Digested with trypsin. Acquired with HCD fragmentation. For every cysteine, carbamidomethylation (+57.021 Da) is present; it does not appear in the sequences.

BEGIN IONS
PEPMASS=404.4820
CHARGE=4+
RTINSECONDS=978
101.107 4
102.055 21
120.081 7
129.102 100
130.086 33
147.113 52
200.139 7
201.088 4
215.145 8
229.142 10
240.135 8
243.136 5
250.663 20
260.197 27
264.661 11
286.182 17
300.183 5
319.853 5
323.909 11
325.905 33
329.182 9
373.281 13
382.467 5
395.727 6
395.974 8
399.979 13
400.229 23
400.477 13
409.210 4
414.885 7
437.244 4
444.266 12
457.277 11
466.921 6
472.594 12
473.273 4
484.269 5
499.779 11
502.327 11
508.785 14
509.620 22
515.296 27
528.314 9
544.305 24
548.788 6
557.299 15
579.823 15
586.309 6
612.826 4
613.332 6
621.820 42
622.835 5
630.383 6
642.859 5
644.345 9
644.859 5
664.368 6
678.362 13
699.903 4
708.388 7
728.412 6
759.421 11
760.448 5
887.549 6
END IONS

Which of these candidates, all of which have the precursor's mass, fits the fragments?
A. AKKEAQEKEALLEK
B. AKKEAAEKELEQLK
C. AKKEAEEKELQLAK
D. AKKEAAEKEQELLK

Option D. The number of matched b and y ions is 14 for A, 20 for B, 13 for C and 25 for D.

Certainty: 0.99
Peak identities:
129.102  y1-H2O
147.113  y1
621.820  b11^2
130.086  y1-NH3
515.296  y13^3
260.197  y2
544.305  y9^2
400.229  prec-NH3^4
102.055  E immonium
579.823  y10^2
557.299  b10^2
508.785  y8^2
400.477  prec-NH3^4 M+1
399.979  prec-H2O^4
373.281  y3
678.362  b12^2
472.594  y12^3
444.266  y7^2
457.277  b4
499.779  y8-H2O^2
264.661  b5^2
502.327  y4
759.421  y6
229.142  b4^2
644.345  y11^2
528.314  b5
329.182  b9^3
414.885  b11^3
200.139  b2
708.388  y12^2
548.788  b10-NH3^2
630.383  y5
300.183  b6^2
243.136  EL internal
484.269  b9-H2O^2
201.088  EA internal
101.107  K immonium